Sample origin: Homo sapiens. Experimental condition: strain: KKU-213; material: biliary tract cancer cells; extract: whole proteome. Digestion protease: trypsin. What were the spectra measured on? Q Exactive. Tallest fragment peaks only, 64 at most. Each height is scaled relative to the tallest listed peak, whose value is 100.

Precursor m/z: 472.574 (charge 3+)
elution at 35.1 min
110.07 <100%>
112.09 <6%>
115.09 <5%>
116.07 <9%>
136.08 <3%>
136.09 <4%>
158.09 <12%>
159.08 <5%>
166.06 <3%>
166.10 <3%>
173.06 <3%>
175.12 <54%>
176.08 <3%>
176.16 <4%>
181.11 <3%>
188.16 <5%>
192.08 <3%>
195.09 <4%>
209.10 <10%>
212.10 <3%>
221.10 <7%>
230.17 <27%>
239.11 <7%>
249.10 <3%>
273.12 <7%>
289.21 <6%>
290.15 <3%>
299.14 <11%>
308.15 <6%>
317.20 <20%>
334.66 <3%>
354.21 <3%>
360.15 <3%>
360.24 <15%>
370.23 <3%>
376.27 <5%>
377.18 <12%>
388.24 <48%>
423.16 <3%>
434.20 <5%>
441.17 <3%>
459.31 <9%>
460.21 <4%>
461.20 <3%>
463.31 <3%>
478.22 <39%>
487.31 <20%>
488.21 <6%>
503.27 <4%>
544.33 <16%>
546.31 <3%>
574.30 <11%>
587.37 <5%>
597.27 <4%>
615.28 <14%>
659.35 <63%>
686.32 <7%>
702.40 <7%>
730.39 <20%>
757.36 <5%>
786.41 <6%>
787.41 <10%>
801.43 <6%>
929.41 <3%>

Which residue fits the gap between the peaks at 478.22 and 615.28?
The spacing of 137.06 matches histidine (H), whose residue mass is 137.06.

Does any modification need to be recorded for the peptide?
Yes, record a TMT 6/10/11-plex tag on the N-terminus and deamidation on N5.

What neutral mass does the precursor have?
By the relation M = (m/z − 1.00728) × 3, M is 1414.700 Da.

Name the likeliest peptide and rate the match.
[TMT6plex]-SAVGN[Deamidated]AAHTSDR 99%

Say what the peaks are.
110.07  immonium H
112.09  immonium R-17
158.09  y(1)-17
173.06  internal GN[Deamidated]
175.12  y(1)
181.11  internal AH-28
209.10  internal AH
221.10  internal HT-18
230.17  intact tag
239.11  internal HT
273.12  y(2)-17
289.21  a(1)
290.15  y(2)
299.14  y(5)-18^2+
308.15  y(5)^2+
317.20  b(1)
334.66  y(6)-18^2+
360.15  y(3)-17
360.24  a(2)
370.23  b(2)-18
377.18  y(3)
388.24  b(2)
441.17  internal HTSD
459.31  a(3)
460.21  y(4)-18
461.20  y(4)-17
478.22  y(4)
487.31  b(3)
544.33  b(4)
597.27  y(5)-18
615.28  y(5)
659.35  b(5)
686.32  y(6)
702.40  a(6)
730.39  b(6)
757.36  y(7)
801.43  b(7)
929.41  y(9)

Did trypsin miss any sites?
Count: 0.

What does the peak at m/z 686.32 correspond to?
The peak at m/z 686.32 belongs to y(6), i.e. the last 6 residues (AHTSDR), charge 1+.

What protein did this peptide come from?
Breast cancer anti-estrogen resistance protein 1 (BCAR1, P56945), residues 524 to 535.

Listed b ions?
b1, b2, b3, b4, b5, b6 and b7.